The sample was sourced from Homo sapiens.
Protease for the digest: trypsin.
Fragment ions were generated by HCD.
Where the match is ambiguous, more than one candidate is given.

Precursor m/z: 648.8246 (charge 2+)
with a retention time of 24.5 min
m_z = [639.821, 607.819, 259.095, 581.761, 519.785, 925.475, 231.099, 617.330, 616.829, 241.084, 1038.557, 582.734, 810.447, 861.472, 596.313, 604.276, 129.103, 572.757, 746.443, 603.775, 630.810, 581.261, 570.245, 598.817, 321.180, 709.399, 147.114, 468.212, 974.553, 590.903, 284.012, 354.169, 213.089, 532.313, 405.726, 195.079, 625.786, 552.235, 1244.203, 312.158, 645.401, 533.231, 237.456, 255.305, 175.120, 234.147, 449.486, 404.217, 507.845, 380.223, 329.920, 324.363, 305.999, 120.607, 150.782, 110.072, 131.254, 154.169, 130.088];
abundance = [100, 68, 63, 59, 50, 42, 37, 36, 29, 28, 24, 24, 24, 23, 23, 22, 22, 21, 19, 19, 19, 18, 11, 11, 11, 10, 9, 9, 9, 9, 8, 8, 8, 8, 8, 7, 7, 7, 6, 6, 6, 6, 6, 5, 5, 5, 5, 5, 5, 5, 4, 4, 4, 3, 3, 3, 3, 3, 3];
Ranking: {"EEIDTLKM[Oxidation]SSK": 0.99}
Elemental formula: C53H93N13O22S
Precursor mass error: +5.2 ppm
Cleavages seen: 9 of 10
Protein match: Protein phosphatase 1 regulatory subunit 21 (PPP1R21, Q6ZMI0)
Residues: 761-771
Protein's organism: Homo sapiens
Order not shown by the fragments: none
Fragment assignments: [(639.821, "p-H2O++"), (259.095, "b(2)"), (519.785, "y(9)++"), (925.475, "y(8)"), (231.099, "a(2)"), (617.330, "p-CH4SO++ iso1"), (616.829, "p-CH4SO++"), (241.084, "b(2)-H2O"), (1038.557, "y(9)"), (810.447, "y(7)"), (861.472, "y(8)-CH4SO"), (596.313, "y(5)"), (129.103, "y(1)-H2O"), (746.443, "y(7)-CH4SO"), (570.245, "b(5)-H2O"), (321.180, "y(3)"), (709.399, "y(6)"), (147.114, "y(1)"), (468.212, "y(4)"), (354.169, "b(3)-H2O"), (532.313, "y(5)-CH4SO"), (405.726, "y(7)++"), (645.401, "y(6)-CH4SO"), (234.147, "y(2)"), (404.217, "y(4)-CH4SO"), (130.088, "y(1)-NH3")]